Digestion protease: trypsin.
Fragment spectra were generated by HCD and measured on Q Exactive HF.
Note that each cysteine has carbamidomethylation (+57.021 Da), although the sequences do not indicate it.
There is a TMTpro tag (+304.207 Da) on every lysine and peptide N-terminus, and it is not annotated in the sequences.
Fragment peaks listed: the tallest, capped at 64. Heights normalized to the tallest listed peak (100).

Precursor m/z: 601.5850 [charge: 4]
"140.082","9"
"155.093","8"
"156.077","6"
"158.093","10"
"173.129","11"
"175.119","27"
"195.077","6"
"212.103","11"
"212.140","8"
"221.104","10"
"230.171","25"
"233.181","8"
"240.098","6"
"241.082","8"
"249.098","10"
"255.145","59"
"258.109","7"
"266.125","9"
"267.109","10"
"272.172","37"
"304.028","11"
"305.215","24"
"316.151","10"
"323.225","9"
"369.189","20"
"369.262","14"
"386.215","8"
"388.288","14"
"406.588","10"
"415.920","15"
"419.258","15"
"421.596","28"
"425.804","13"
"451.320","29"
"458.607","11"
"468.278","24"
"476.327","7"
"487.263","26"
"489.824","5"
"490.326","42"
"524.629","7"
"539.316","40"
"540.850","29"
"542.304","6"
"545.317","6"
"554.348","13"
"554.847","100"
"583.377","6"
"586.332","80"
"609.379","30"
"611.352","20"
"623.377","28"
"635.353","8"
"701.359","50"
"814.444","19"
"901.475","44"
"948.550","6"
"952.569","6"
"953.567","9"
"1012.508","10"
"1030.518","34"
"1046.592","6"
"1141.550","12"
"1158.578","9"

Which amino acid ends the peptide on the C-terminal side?
R (arginine).

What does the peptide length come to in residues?
The peptide has 15 residues.

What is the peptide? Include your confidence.
KIEEHQESLDVTNPR
Probability: 99%

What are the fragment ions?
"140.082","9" [?]
"155.093","8" [?]
"156.077","6" [?]
"158.093","10" [y1-NH3]
"173.129","11" [?]
"175.119","27" [y1]
"195.077","6" [?]
"212.103","11" [internal NP]
"212.140","8" [?]
"221.104","10" [?]
"230.171","25" [?]
"233.181","8" [?]
"240.098","6" [internal QE-H2O]
"241.082","8" [?]
"249.098","10" [internal EH-H2O]
"255.145","59" [y2-NH3]
"258.109","7" [internal QE]
"266.125","9" [internal HQ]
"267.109","10" [internal EH]
"272.172","37" [y2]
"304.028","11" [?]
"305.215","24" [tag ion]
"316.151","10" [internal SLD]
"323.225","9" [?]
"369.189","20" [y3-NH3]
"369.262","14" [b1(2+)]
"386.215","8" [y3]
"388.288","14" [?]
"406.588","10" [?]
"415.920","15" [b5(3+)]
"419.258","15" [?]
"421.596","28" [?]
"425.804","13" [b2(2+)]
"451.320","29" [?]
"458.607","11" [b6(3+)]
"468.278","24" [?]
"476.327","7" [?]
"487.263","26" [y4]
"489.824","5" [?]
"490.326","42" [b3(2+)]
"524.629","7" [?]
"539.316","40" [?]
"540.850","29" [?]
"542.304","6" [?]
"545.317","6" [?]
"554.348","13" [?]
"554.847","100" [b4(2+)]
"583.377","6" [?]
"586.332","80" [y5]
"609.379","30" [?]
"611.352","20" [?]
"623.377","28" [b5(2+)]
"635.353","8" [?]
"701.359","50" [y6]
"814.444","19" [y7]
"901.475","44" [y8]
"948.550","6" [?]
"952.569","6" [?]
"953.567","9" [?]
"1012.508","10" [y9-H2O]
"1030.518","34" [y9]
"1046.592","6" [?]
"1141.550","12" [y10-NH3]
"1158.578","9" [y10]

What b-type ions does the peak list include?
b1, b2, b3, b4, b5 and b6.

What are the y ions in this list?
y1, y2, y3, y4, y5, y6, y7, y8, y9 and y10.

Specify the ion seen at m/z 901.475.
Peak m/z 901.475 -> y8: the last 8 residues (SLDVTNPR), charge 1+.

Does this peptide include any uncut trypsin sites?
1 in total, after K1.